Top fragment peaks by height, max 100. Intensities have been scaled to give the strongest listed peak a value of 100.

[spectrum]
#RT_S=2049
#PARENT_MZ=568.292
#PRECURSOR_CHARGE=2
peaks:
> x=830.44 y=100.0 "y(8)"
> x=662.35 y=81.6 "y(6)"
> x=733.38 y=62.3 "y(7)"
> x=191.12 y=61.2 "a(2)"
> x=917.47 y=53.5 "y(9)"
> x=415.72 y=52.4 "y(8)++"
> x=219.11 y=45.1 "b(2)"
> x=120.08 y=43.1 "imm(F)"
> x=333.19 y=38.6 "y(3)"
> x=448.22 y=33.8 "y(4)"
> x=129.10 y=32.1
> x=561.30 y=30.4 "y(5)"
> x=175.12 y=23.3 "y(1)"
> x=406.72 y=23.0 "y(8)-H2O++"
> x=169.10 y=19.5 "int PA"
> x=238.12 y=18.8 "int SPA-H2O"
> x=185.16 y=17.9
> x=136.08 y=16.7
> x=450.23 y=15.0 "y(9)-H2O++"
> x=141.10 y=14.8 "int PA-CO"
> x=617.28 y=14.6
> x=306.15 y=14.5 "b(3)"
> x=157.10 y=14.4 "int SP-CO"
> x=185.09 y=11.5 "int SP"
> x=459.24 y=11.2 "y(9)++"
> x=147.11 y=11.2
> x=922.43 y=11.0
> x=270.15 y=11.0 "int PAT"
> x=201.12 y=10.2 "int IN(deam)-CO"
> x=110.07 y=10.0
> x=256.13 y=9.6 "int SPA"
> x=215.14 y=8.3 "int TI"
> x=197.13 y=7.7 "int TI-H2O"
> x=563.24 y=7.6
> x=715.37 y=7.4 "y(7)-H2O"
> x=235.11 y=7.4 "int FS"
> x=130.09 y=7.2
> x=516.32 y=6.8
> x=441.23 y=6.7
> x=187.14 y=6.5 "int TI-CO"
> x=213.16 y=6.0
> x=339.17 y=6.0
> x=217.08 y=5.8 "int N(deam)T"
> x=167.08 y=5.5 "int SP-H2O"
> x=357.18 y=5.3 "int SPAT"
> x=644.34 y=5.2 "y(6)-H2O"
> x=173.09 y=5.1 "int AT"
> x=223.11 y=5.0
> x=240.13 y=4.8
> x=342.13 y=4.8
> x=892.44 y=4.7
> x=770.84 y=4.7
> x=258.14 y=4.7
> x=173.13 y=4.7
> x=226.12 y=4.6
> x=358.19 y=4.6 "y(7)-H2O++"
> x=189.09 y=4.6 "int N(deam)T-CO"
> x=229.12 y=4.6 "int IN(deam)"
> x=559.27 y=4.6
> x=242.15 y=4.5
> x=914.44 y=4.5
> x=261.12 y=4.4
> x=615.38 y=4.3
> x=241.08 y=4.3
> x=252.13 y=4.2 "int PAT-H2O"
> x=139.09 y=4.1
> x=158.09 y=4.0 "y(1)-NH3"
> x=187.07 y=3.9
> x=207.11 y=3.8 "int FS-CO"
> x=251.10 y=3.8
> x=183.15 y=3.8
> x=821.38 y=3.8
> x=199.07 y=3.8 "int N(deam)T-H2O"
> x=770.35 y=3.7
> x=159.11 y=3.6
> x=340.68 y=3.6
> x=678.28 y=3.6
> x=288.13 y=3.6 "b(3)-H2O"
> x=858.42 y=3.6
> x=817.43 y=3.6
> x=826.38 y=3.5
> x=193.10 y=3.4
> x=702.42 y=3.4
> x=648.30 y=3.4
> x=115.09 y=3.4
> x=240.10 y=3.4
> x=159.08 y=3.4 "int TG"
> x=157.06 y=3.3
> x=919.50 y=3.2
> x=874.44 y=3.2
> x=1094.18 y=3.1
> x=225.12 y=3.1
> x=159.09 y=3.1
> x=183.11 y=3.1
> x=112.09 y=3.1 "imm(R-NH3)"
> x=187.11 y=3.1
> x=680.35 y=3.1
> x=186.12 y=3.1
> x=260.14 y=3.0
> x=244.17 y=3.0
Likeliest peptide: AFSPATIN(deam)TGR
Probability: 99%
Modified residues: deamidation on N8
Calculated mass: 1134.5669 Da
Cleavages seen: 8 of 10
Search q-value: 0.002
Order taken from the database: A1-F2, T9-G10

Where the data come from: Metaproteomic survey of the coral holobiont in nine reef-building coral species sampled as apparently healthy colonies or colonies with Stony Coral Tissue Loss Disease (SCTLD), to find molecular traits of disease progression shared across species. The runs here cover six species. The sample: organism: Pseudodiploria clivosa; material: coral nubbin (tissue with skeleton). Proteins were proteolysed with trypsin. For these measurements the instrument was Orbitrap Fusion Lumos.